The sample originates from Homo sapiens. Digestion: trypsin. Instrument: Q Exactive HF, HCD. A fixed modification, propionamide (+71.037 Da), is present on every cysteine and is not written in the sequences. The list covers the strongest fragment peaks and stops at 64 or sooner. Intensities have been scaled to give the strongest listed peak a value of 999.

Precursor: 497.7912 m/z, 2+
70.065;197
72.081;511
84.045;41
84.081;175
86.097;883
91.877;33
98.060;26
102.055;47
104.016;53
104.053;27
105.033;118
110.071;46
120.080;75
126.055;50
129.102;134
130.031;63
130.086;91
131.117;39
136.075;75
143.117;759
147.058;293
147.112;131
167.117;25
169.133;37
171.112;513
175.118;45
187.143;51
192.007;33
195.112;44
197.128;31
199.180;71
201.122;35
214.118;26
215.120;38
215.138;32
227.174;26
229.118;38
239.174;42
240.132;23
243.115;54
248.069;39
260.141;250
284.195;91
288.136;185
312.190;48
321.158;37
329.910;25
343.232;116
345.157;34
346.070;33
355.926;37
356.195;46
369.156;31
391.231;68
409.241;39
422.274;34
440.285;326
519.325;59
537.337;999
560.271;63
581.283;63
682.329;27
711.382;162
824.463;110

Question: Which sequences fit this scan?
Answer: AVLCPPPVK (prob. 99%)

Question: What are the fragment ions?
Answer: imm P 70.07; imm V 72.08; imm K-NH3 84.08; imm L/I 86.10; y1-H2O 129.10; y1-NH3 130.09; a2 143.12; y1 147.11; internal PP-CO 167.12; internal PV-CO 169.13; b2 171.11; internal PP 195.11; internal PV 197.13; internal LC-CO 260.14; b3 284.20; internal LC 288.14; y3 343.23; y6 2+ 356.20; internal CPP 369.16; internal PPPV 391.23; y4-H2O 422.27; y4 440.29; y5 537.34; y6 711.38; y7 824.46